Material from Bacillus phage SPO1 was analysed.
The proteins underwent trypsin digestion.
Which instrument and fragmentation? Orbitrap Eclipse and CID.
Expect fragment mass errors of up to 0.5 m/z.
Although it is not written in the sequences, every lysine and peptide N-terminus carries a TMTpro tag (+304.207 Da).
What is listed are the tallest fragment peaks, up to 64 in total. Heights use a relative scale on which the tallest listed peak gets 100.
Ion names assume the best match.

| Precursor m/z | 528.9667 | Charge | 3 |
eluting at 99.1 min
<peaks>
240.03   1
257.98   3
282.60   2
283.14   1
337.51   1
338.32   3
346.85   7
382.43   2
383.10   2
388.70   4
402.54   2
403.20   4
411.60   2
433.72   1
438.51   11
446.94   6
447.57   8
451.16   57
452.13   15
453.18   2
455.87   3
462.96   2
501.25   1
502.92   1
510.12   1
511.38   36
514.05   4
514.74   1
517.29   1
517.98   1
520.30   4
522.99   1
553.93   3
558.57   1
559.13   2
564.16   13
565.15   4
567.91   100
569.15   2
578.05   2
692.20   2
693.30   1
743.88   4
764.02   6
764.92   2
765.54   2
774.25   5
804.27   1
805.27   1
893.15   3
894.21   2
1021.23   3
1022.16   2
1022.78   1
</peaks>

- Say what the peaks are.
  451.16 [y1], 564.16 [y2], 764.02 [b4], 382.43 [b4 2+], 893.15 [b5], 447.57 [b5 2+], 1021.23 [b6], 511.38 [b6 2+], 567.91 [b7 2+], 438.51 [b5-H2O 2+ or b5-NH3 2+], 452.13 [y1 13C], 565.15 [y2 13C], 764.92 [b4 13C], 894.21 [b5 13C], 1022.16 [b6 13C]

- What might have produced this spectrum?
  1. DTGWEQIK (0.98)

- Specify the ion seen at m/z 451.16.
  m/z 451.16: y1, the last residue (K), charge 1+.

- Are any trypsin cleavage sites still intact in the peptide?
  No, none.

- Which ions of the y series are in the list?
  y1 and y2.